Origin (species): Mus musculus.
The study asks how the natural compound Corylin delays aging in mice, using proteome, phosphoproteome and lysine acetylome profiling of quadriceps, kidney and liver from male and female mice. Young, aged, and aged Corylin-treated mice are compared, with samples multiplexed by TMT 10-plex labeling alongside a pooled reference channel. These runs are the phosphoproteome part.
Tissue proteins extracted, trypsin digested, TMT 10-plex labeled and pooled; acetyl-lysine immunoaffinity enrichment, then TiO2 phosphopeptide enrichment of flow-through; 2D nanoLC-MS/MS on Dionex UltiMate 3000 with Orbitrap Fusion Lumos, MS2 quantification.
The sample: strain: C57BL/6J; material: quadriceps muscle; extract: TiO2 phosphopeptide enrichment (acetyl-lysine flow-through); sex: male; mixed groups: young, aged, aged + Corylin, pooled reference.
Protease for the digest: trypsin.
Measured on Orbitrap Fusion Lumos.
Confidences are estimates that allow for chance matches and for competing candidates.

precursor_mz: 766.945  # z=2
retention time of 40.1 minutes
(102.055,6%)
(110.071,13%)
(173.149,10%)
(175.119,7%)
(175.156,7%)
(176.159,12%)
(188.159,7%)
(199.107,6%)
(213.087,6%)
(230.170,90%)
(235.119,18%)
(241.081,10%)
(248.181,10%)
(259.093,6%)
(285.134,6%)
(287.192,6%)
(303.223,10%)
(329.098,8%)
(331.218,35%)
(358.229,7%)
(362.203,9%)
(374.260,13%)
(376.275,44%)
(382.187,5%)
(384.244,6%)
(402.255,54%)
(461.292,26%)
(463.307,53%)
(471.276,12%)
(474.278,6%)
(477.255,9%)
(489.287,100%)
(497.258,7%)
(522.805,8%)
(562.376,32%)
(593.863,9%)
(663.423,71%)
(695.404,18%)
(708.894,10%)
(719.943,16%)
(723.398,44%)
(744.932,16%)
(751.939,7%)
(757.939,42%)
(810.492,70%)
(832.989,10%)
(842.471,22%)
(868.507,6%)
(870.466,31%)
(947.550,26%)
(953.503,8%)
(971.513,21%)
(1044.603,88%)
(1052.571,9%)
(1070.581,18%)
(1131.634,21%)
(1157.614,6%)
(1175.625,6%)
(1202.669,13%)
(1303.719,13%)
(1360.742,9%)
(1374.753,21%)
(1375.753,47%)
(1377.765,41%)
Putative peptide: [TMT6plex]-TASPHFTVSK[TMT6plex] (near certain)
PTMs: a TMT 6/10/11-plex tag on the N-terminus and a TMT 6/10/11-plex tag on K10
Formula: C64[13C]8H115N15[15N]2O19
Calculated monoisotopic mass: 1531.8764 Da
Bonds covered: 9 of 9
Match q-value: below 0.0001
Protein: Titin (Ttn, A2ASS6)
Precursor neutral mass: 1531.875 Da
Residues the ladder does not order: none
Explained peaks: 110.071 is H immonium; 230.170 is cleaved tag; 235.119 is internal PH; 285.134 is internal HF; 303.223 is a1; 331.218 is b1; 362.203 is b5^2+; 374.260 is a2; 376.275 is y1; 382.187 is internal PHF; 384.244 is b2-18; 402.255 is b2; 461.292 is a3; 463.307 is y2; 471.276 is b3-18; 474.278 is y6^2+; 477.255 is b7-18^2+; 489.287 is b3; 522.805 is y7^2+; 562.376 is y3; 663.423 is y4; 695.404 is a5; 723.398 is b5; 757.939 is parent-18^2+; 810.492 is y5; 842.471 is a6; 870.466 is b6; 947.550 is y6; 953.503 is b7-18; 971.513 is b7; 1044.603 is y7; 1052.571 is b8-18; 1070.581 is b8; 1131.634 is y8; 1157.614 is b9; 1202.669 is y9